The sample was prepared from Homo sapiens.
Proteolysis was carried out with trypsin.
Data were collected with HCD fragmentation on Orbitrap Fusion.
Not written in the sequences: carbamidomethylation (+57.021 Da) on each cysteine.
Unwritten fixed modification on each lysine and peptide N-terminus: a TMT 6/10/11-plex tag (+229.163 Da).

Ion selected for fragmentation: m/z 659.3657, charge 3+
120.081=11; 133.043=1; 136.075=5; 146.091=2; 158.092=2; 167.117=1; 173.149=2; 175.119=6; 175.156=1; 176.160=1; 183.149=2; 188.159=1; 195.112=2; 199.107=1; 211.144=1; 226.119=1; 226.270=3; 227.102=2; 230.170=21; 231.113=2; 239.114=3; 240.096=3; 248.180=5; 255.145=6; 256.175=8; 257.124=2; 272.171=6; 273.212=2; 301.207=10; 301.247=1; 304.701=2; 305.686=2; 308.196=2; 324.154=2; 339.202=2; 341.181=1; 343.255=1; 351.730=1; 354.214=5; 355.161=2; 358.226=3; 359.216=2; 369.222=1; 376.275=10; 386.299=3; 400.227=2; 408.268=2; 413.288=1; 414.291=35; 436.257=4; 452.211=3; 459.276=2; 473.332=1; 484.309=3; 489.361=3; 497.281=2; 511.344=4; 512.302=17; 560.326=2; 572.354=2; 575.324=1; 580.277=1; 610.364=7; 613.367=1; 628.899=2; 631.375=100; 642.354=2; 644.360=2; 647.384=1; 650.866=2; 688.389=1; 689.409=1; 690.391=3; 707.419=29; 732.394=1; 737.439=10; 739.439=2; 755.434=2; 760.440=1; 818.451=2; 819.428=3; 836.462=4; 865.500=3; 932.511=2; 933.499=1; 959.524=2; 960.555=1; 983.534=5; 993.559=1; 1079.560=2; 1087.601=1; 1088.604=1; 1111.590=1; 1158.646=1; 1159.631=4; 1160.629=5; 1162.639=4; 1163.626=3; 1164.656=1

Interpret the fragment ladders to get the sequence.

The 3+ precursor at m/z 659.3657 corresponds to a neutral mass of 1975.075 Da.

y series, C-terminal residue first, counted from water plus a proton (19.018):
y1 175.119: +156.101 = R
y2 272.171: +97.052 = P
y3 400.227: +128.056 = Q
y5 610.364: +210.137 = a mass that would fit L/I + P
y6 707.419: +97.055 = P
y7 836.462: +129.043 = E
y8 983.534: +147.072 = F
y9 1111.590: +128.056 = Q
Final y -> MH+: 864.49 = an unassigned stretch

The b ions, taken from the N-terminus, build up from a proton (1.007):
b1 301.207: +300.200 = A with the terminal +229.16
b2 414.291: +113.084 = L/I
b3 511.344: +97.053 = P
b5 737.439: +226.095 = a mass that would fit E + P
b6 865.500: +128.061 = Q
b7 993.559: +128.059 = Q

Partial sequence: ALP{226.095}QQFEP{210.137}QPR. Mass does not tell L from I, so L stands for either.

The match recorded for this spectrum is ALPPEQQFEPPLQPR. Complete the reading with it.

226.095: PE, 226.095 by calculation
210.137: PL, 210.137 by calculation
The whole peptide comes to 1975.073 Da, against 1975.075 measured.

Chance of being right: 99%
Peak labels:
y1: 175.119
y2: 272.171
y3: 400.227
y5: 610.364
y5²⁺: 305.686
y6: 707.419
y6²⁺: 354.214
y7: 836.462
y8: 983.534
y9: 1111.590
b1: 301.207
b2: 414.291
b3: 511.344
b5: 737.439
b6: 865.500
b7: 993.559
y1-NH3: 158.092
y2-NH3: 255.145
y6-NH3: 690.391
y7-H2O: 818.451
y7-NH3: 819.428
a1: 273.212
a2: 386.299
internal-LPP: 308.196
internal-PPE: 324.154
internal-PLQ: 339.202
internal-PEQ: 355.161
internal-PPLQ: 436.257
internal-PPEQ: 452.211
imm. F: 120.081
whole tag: 230.170